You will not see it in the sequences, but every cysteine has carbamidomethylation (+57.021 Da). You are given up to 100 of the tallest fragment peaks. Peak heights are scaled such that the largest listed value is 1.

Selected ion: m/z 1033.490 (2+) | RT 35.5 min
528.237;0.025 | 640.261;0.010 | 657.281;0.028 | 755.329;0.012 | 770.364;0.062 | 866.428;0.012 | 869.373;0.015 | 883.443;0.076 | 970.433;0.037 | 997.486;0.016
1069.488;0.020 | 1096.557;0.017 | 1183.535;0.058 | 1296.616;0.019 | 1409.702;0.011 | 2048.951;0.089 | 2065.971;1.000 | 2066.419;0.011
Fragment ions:
- y6, 755.329
- y7 +N, 869.373
- y8 +T, 970.433
- y9 +V, 1069.488
- y10 +N, 1183.535
- y11 +I, 1296.616
- y12 +L, 1409.702
- b5, 528.237
- b6 +E, 657.281
- b7 +L, 770.364
- b8 +I, 883.443
- b9 +N, 997.486
- b10 +V, 1096.557
- b6-NH3, 640.261
- b8-NH3, 866.428
- parent, 2065.971
Ranked matches:
- GQNDLELINVTNENSMFK	0.90
Calculated mass: 2064.9786 Da; Intensity explained: 93%; Backbone bonds with an ion: 8 of 17; Protein match: Clathrin heavy chain (PDIGIT_LOCUS14676, A0A9W4XRF2); Taxon: Periconia digitata; Precursor neutral mass: 2064.965 Da; Stretches of unproven order: G1-L5, E13-K18

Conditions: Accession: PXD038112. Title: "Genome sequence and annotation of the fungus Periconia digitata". Sample from Periconia digitata. Experimental condition: strain: Y3 (CNCM I-4278); material: mycelium. Digested with trypsin. Mass spectrometer: timsTOF Pro.